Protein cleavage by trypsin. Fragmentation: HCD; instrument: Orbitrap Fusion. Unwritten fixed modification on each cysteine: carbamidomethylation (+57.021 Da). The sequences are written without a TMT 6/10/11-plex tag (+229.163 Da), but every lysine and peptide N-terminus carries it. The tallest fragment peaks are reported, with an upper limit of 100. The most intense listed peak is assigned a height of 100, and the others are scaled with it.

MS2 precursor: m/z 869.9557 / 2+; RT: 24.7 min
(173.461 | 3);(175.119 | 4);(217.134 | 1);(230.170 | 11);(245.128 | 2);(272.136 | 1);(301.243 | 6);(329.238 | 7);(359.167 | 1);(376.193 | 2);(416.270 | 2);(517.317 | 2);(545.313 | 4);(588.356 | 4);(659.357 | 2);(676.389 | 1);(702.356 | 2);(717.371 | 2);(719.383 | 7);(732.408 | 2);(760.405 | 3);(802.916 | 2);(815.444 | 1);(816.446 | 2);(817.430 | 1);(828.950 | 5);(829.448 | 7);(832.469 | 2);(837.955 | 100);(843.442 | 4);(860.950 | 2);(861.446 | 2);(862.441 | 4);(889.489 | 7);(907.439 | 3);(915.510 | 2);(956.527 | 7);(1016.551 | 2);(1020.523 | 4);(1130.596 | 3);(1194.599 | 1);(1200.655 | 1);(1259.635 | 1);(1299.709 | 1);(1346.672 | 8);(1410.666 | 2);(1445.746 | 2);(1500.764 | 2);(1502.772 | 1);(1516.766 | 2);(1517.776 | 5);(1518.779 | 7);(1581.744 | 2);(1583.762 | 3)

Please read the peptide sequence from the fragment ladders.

The precursor sits at m/z 869.9557 with charge 2+, so the neutral mass is 1737.897 Da.

y ions read from the C-terminal end; the starting point is water plus a proton (19.018):
y1 175.119: +156.101 = R
y3 376.193: +201.074 = possibly N + S (order not shown)
y? 719.383: +343.190 = a gap, not read here
y? 832.469: +113.086 = L/I
y? 1194.599: +362.130 = a gap, not read here
y? 1410.666: +216.067 = possibly D + T, or E + S (order not shown)
Delta mass, final y ion to intact peptide (MH+): 328.24 = V with the terminal +229.16

The b-ion series, read from the N-terminus, with a start of 1.007 (one proton):
b1 329.238: +328.231 = V with the terminal +229.16
b2 416.270: +87.032 = S
b3 545.313: +129.043 = E
b4 659.357: +114.044 = N
b5 760.405: +101.048 = T
b6 907.439: +147.034 = M(+15.99)
b7 1020.523: +113.084 = L/I

The steps fix VSENTM[Oxidation]L<gap 343.190><gap 201.074>R, where a mass stands for residues that they leave open. Mass does not tell L from I, so L stands for either.

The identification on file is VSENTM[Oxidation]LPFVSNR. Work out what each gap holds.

Gap 343.190 -> PFV (343.190)
Gap 201.074 -> SN (201.075)
Whole peptide: calculated 1737.892 Da, measured 1737.897.

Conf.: high, 99%
Peak assignments:
175.119 y1+
230.170 tag ion
272.136 y2-NH3+
301.243 a1+
329.238 b1+
359.167 y3-NH3+
376.193 y3+
416.270 b2+
517.317 a3+
545.313 b3+
659.357 b4+
702.356 y6-NH3+
719.383 y6+
732.408 a5+
760.405 b5+
815.444 y7-NH3+
832.469 y7+
837.955 p-CH4SO++
843.442 b6-CH4SO+
860.950 p-H2O++
861.446 p-NH3++
907.439 b6+
915.510 y8-CH4SO+
956.527 b7-CH4SO+
1016.551 y9-CH4SO+
1020.523 b7+
1130.596 y10-CH4SO+
1194.599 y10+
1259.635 y11-CH4SO+
1299.709 b10-CH4SO+
1346.672 y12-CH4SO+
1410.666 y12+